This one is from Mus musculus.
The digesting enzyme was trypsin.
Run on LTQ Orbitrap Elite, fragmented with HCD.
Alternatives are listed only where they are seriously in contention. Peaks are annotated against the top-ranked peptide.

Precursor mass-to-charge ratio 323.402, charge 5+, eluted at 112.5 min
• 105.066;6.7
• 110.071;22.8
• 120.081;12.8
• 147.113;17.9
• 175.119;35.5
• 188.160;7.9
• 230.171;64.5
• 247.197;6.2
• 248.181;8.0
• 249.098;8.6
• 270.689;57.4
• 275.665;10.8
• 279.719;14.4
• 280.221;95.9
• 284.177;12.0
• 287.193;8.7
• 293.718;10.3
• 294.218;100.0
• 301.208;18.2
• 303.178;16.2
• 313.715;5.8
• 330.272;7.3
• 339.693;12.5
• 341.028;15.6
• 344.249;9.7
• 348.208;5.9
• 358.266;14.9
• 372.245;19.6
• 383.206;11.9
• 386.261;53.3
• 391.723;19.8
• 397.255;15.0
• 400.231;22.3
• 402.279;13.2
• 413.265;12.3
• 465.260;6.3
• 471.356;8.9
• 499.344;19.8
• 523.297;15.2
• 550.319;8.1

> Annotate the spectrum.
- Imm-H, 110.07
- Imm-F, 120.08
- y1, 175.12
- intact tag, 230.17
- y4-NH3++, 275.67
- y4++, 284.18
- b1++, 294.22
- y5-NH3++, 339.69
- y5++, 348.21
- y6-NH3++, 383.21
- y6++, 391.72
- y3-NH3, 413.27
- y7++, 465.26
- y4-NH3, 550.32

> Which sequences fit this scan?
[TMT6plex]-K[TMT6plex]PFSQHVRR - very high

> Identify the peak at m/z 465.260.
m/z 465.260 is assigned as y7++, that is, the last 7 residues (FSQHVRR), charge 2+.